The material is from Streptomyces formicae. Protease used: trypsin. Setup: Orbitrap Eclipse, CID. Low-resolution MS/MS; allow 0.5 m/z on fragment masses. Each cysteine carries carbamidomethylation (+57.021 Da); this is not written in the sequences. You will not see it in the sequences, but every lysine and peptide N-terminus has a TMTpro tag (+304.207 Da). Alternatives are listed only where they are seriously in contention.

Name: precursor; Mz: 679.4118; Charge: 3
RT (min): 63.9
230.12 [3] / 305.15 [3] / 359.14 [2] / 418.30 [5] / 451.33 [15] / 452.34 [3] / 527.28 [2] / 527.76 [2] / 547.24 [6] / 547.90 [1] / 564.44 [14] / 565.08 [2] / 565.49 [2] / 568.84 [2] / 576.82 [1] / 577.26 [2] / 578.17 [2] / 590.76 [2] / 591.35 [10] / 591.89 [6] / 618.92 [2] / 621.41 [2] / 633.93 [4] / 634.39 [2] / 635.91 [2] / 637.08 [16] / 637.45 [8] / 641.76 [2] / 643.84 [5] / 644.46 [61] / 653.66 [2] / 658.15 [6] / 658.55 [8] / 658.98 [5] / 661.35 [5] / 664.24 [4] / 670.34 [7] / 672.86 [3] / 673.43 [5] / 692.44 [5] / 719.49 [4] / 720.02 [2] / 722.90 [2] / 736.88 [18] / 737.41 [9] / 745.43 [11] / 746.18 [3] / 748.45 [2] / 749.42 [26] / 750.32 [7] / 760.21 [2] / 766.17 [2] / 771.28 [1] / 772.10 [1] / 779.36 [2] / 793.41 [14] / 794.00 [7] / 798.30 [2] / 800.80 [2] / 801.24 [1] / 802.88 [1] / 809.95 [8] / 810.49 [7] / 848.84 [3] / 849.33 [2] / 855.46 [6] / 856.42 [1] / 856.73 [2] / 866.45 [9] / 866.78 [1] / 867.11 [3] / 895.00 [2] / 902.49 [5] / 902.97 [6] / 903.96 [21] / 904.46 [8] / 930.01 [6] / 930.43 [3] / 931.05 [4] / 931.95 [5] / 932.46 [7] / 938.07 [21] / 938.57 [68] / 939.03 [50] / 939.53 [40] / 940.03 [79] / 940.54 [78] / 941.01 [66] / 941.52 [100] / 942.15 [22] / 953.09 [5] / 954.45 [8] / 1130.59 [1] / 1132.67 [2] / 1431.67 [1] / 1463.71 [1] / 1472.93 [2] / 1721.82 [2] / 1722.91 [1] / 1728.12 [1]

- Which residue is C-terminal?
  That is lysine (K).

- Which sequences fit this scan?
  LESDKYQLK (prob. 0.99)

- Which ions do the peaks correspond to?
  418.30: b1; 451.33: y1; 452.34: y1 isotope; 547.24: b2; 564.44: y2; 591.35: b5++; 634.39: b3; 644.46: y5++; 672.86: b6++; 692.44: y3; 737.41: b7++; 745.43: y7++; 749.42: b4; 750.32: b4 isotope; 793.41: b8++; 809.95: y8++; 855.46: y4; 856.42: y4 isotope

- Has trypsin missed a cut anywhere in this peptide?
  Missed sites: 1, after K5.

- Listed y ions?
  y1, y2, y3, y4, y5, y7 and y8.

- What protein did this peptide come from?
  non-specific serine/threonine protein kinase (KY5_4098c, A0A291QC80), residues 460 to 468.

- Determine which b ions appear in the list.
  b1, b2, b3, b4, b5, b6, b7 and b8.